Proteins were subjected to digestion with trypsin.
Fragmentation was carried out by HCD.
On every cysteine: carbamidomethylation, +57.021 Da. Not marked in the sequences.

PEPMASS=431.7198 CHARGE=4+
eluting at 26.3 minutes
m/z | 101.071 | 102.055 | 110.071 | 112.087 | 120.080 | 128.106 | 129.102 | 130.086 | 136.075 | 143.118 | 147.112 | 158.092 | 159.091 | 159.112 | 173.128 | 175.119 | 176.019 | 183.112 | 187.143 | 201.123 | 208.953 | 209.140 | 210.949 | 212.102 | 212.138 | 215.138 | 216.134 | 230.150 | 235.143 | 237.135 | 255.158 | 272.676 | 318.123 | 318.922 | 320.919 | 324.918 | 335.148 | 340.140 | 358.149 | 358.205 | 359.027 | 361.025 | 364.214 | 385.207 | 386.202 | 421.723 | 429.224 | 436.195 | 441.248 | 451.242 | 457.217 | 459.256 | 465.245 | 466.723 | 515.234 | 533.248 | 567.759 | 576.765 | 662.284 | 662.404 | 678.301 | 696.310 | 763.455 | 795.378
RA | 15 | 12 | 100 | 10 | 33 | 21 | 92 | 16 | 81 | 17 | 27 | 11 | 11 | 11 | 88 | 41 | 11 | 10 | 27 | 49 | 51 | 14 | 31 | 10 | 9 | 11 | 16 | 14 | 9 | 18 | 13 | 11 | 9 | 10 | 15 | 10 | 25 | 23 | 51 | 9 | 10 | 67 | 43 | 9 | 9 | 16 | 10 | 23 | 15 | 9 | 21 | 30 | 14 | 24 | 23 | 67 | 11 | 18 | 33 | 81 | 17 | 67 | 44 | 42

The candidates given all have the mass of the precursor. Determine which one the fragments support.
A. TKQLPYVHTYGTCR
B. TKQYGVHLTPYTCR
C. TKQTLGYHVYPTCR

C fits best. Ion matches (b and y): 5 for A, 6 for B and 12 for C.

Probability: 0.99
Fragment annotation: y1 (175.119), y2 (335.148), y3 (436.195), y4 (533.248), y5 (696.310), y6 (795.378), y7++ (466.723), y9++ (576.765), b2 (230.150), b3 (358.205), b4 (459.256), b8++ (465.245), y1-NH3 (158.092), y2-NH3 (318.123), y4-H2O (515.234), y5-H2O (678.301), y9-H2O++ (567.759), b2-H2O (212.138), b4-H2O (441.248), int GYH (358.149), int GYHV (457.217), imm Q (101.071), imm H (110.071), imm R-NH3 (112.087), imm Y (136.075)